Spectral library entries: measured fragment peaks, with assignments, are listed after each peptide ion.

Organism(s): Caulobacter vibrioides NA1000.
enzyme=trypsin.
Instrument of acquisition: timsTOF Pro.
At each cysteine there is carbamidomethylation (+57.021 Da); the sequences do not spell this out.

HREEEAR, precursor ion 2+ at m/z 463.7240
[235.118,2%] / [246.152,4%] / [246.159,2%] (y2+) / [260.129,1%] / [269.127,2%]
[270.005,2%] / [298.845,2%] / [341.153,2%] (b5++) / [354.150,2%] / [357.181,2%] (y3-H2O+)
[363.168,3%] / [400.954,1%] / [406.184,1%] (b3-NH3+) / [423.692,2%] / [437.695,2%]
[442.712,2%] / [444.223,3%] / [446.701,5%] / [456.208,2%] / [456.225,1%]
[456.712,2%] / [466.155,2%] / [493.206,1%] / [504.241,3%] (y4+) / [517.245,2%]
[552.252,1%] (b4+) / [570.199,1%] / [593.260,2%] / [632.299,2%] / [633.279,17%] (y5+)
[643.261,2%] / [653.294,4%] / [681.299,8%] (b5+) / [681.342,1%] / [683.294,1%]
[694.316,1%] / [713.326,1%] / [724.331,1%] / [729.352,2%] / [731.354,2%]
[735.322,2%] / [747.351,2%] / [753.298,1%] / [755.325,2%] / [769.369,2%]
[770.345,1%] / [772.355,1%] (y6-NH3+) / [866.411,6%] / [909.412,6%] / [926.444,100%] (p+)
Estimated confidence: 98%

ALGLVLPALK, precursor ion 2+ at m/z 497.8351
[211.145,1%] (int. LP) / [226.164,1%] / [239.175,1%] / [242.150,11%] (b3+) / [242.180,1%]
[260.197,5%] (y2+) / [270.175,1%] / [282.178,8%] / [284.189,2%] / [310.219,1%]
[327.237,9%] (a4+) / [331.233,3%] (y3+) / [338.237,1%] / [338.247,1%] / [341.218,3%]
[354.264,2%] / [355.235,5%] (b4+) / [367.236,2%] / [367.270,1%] / [381.246,5%]
[383.265,2%] (int. LGLV) / [395.266,3%] (int. LPAL) / [409.279,1%] / [410.276,4%] (y4-H2O+) / [426.310,3%] (a5+)
[428.286,74%] (y4+) / [452.287,2%] / [453.326,1%] / [454.304,2%] (b5+) / [467.310,8%]
[480.314,1%] / [488.833,1%] (p-H2O++) / [489.336,1%] (p-H2O++ 13C) / [523.360,5%] / [525.359,1%]
[541.370,33%] (y5+) / [551.348,4%] / [640.440,51%] (y6+) / [664.440,3%] (b7+) / [739.459,2%]
[753.526,10%] (y7+) / [767.453,3%] / [810.544,100%] (y8+) / [819.537,4%] / [878.624,2%]
Estimated confidence: 99%